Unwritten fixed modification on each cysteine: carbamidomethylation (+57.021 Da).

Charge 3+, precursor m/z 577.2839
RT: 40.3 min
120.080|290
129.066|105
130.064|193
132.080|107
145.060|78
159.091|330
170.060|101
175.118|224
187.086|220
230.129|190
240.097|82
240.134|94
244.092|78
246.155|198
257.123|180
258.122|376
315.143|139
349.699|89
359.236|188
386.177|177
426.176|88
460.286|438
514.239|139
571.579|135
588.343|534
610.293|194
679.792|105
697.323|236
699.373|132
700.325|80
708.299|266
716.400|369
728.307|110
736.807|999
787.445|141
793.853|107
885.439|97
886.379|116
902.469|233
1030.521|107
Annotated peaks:
* 175.118 = y(1)+ +R
* 246.155 = y(2)+ +A
* 359.236 = y(3)+ +L
* 460.286 = y(4)+ +T
* 588.343 = y(5)+ +Q
* 716.400 = y(6)+ +Q
* 787.445 = y(7)+ +A
* 902.469 = y(8)+ +D
* 1030.521 = y(9)+ +Q
* 258.122 = b(2)+ +AW
* 386.177 = b(3)+ +Q
* 514.239 = b(4)+ +Q
* 700.325 = b(5)+ +W
* 699.373 = y(6)-NH3+
* 349.699 = y(6)-H2O++
* 885.439 = y(8)-NH3+
* 230.129 = a(2)+
* 244.092 = int. QD
* 257.123 = int. QQ
* 315.143 = int. WQ
* 159.091 = imm. W
Assignment: AWQQWQDAQQTLAR
Chance of being right: 99%
Modified residues: none; Molecular formula: C76H112N24O23; Calculated mass: 1728.8332 Da; Precursor error: -1.9 ppm; Bonds covered: 12 of 13; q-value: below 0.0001; Source protein: PX domain-containing protein (snx-1, Q9GYJ9); Taxon: Caenorhabditis elegans; Precursor neutral mass: 1728.830 Da

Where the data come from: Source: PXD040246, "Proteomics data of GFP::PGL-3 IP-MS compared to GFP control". The sample derives from Caenorhabditis elegans. Sample details: material: embryos; treatment: heat stress (26 °C); extract: GFP-Trap immunoprecipitation. For digestion, trypsin was used. The instrument in this experiment was Orbitrap Exploris 480; ions were fragmented by HCD.